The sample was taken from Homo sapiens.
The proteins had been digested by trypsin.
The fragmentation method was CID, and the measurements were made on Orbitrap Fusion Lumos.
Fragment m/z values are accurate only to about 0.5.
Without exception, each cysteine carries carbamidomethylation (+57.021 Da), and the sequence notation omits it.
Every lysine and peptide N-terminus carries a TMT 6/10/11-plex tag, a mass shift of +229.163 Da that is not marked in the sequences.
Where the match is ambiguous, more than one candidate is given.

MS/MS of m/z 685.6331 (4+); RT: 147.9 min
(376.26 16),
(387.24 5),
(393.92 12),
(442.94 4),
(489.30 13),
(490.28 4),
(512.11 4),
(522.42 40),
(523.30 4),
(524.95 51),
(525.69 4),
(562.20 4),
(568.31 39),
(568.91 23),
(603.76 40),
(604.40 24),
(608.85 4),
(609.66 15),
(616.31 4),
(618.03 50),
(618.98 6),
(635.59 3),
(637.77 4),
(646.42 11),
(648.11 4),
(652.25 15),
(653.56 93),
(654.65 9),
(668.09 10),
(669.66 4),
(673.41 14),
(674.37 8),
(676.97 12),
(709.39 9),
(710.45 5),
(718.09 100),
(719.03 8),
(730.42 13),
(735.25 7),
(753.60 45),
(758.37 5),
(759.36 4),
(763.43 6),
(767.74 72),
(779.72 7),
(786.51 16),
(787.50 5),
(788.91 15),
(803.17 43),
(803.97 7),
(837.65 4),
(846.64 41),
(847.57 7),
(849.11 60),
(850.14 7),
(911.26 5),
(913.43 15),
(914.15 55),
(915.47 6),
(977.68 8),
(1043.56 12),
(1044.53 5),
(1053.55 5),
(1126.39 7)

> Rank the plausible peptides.
#1 AITTGLQEYVEAVSFQHFIK	0.99

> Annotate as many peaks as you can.
y1 at 376.26; y4^2 at 387.24; b6^2 at 393.92; y2 at 489.30; y2 isotope at 490.28; b8^2 at 522.42; y6^2 at 524.95; y7^2 at 568.31; y13^3 at 609.66; b4 at 616.31; y8^2 at 618.03; y14^3 at 652.25; b10^2 at 653.56; b5 at 673.41; y10^2 or b11^2 at 718.09; b12^2 at 753.60; y11^2 at 767.74; b6 at 786.51; b6 isotope at 787.50; b13^2 at 803.17; b14^2 at 846.64; y12^2 at 849.11; y13^2 at 913.43; y14^2 at 977.68; b8 at 1043.56; b8 isotope at 1044.53; y16-H2O^2 at 1053.55

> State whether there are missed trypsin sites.
No site was missed.

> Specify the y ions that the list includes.
y1, y2, y4, y6, y7, y8, y11, y12, y13 and y14.

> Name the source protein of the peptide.
Translin-associated protein X (TSNAX, Q99598), residues 119 to 138.